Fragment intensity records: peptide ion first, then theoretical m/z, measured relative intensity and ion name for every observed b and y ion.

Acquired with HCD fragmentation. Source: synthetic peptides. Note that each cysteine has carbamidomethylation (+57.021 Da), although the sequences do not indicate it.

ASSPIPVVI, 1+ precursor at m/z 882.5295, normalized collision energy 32
132.102: 0.011 y1
159.076: 0.007 b2
231.170: 0.455 y2
246.108: 0.018 b3
330.239: 0.035 y3
343.161: 0.139 b4
427.292: 1.000 y4
456.245: 0.119 b5
540.376: 0.013 y5
553.298: 0.028 b6
637.428: 0.059 y6
652.366: 0.056 b7
724.460: 0.013 y7
751.435: 0.023 b8

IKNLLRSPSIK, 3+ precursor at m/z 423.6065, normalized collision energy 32
147.113: 0.400 y1
242.186: 0.064 b2
260.197: 0.096 y2
344.211: 0.006 y6(2+)
347.229: 0.020 y3
356.229: 0.034 b3
400.753: 0.041 y7(2+)
413.269: 0.010 b7(2+)
444.282: 0.043 y4
457.295: 0.099 y8(2+)
461.795: 0.010 b8(2+)
469.313: 0.014 b4
505.311: 0.146 b9(2+)
514.317: 0.828 y9(2+)
531.314: 0.041 y5
561.853: 0.017 b10(2+)
578.364: 1.000 y10(2+)
582.397: 0.004 b5
687.415: 0.050 y6
800.499: 0.126 y7
825.531: 0.007 b7
913.583: 0.089 y8
1009.615: 0.112 b9
1027.626: 0.117 y9

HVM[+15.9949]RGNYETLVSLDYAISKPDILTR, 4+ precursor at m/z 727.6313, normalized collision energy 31
175.119: 0.159 y1
237.135: 0.132 b2
276.167: 0.035 y2
357.711: 0.087 y6(2+)
421.758: 0.091 y7(2+)
465.274: 0.106 y8(2+)
502.224: 0.230 b8(2+)
502.335: 0.179 y4
521.816: 0.057 y9(2+)
552.748: 0.302 b9(2+)
557.335: 0.112 y10(2+)
609.290: 0.351 b10(2+)
638.867: 0.196 y11(2+)
658.824: 0.368 b11(2+)
660.328: 0.064 b17(3+)
696.380: 0.342 y12(2+)
702.340: 0.161 b12(2+)
714.414: 1.000 y6
752.922: 0.077 y13(2+)
796.438: 0.293 y14(2+)
816.396: 0.662 b14(2+)
842.509: 0.150 y7
845.972: 0.231 y15(2+)
891.130: 0.078 y23(3+)
897.928: 0.130 b15(2+)
929.541: 0.522 y8
933.446: 0.285 b16(2+)
953.038: 0.067 y17(2+)
989.988: 0.074 b17(2+)
1042.625: 0.128 y9
1113.663: 0.093 y10

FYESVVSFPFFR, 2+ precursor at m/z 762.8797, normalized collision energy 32
175.119: 0.075 y1
311.139: 0.363 b2
322.187: 0.022 y2
440.182: 0.119 b3
469.256: 0.015 y3
527.214: 0.066 b4
566.309: 0.311 y4
626.282: 0.023 b5
713.377: 0.210 y5
800.409: 0.696 y6
899.477: 1.000 y7
998.546: 0.223 y8
1085.578: 0.477 y9
1214.620: 0.447 y10
1377.684: 0.028 y11